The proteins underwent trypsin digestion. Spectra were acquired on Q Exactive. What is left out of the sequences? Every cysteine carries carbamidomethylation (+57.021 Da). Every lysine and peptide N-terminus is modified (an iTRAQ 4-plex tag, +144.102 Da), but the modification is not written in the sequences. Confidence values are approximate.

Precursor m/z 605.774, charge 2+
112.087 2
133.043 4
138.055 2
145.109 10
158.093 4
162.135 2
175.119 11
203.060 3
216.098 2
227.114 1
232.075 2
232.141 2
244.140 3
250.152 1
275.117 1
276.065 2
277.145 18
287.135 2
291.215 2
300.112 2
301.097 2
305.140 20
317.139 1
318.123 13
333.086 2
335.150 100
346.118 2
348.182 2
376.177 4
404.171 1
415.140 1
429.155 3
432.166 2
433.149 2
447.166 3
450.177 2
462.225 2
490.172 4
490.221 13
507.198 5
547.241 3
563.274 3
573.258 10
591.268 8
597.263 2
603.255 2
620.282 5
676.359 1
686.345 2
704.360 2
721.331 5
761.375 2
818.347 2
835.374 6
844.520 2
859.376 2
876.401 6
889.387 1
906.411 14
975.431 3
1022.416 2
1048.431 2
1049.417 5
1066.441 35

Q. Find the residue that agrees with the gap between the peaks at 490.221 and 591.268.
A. The gap is 101.047, which matches threonine (T), residue mass 101.048.

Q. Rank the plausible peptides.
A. CANTLGN[Deamidated]CR (near certain)

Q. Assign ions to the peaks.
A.
| m/z | ion |
|---|---|
| 335.150 | y2 |
| 305.140 | b1 |
| 277.145 | a1 |
| 906.411 | y8 |
| 318.123 | y2-NH3 |
| 490.221 | b3 |
| 175.119 | y1 |
| 573.258 | b4-H2O |
| 145.109 | whole tag |
| 591.268 | b4 |
| 835.374 | y7 |
| 876.401 | b7 |
| 620.282 | y5 |
| 507.198 | y4 |
| 721.331 | y6 |
| 158.093 | y1-NH3 |
| 376.177 | b2 |
| 490.172 | y4-NH3 |
| 133.043 | immonium C(cam) |
| 563.274 | a4 |
| 348.182 | a2 |
| 462.225 | a3 |
| 818.347 | y7-NH3 |
| 433.149 | y3-NH3 |
| 603.255 | y5-NH3 |
| 761.375 | b6 |
| 450.177 | y3 |
| 112.087 | immonium R-NH3 |
| 432.166 | y3-H2O |
| 859.376 | b7-NH3 |
| 597.263 | precursor-NH3 2+ |
| 287.135 | int(ANT) |
| 686.345 | b5-H2O |
| 333.086 | int(GN[Deamidated]C) |
| 216.098 | int(NT) |
| 276.065 | int(N[Deamidated]C) |
| 317.139 | y2-H2O |
| 889.387 | y8-NH3 |

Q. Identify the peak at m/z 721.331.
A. Ion y6 is the peak at m/z 721.331: the last 6 residues (TLGNCR), charge 1+.

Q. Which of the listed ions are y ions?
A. y1, y2, y3, y4, y5, y6, y7 and y8.

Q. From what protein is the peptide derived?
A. Beta-defensin 22 (Defb22, Q8BVC1), residues 27 to 35.

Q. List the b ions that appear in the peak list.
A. b1, b2, b3, b4, b6 and b7.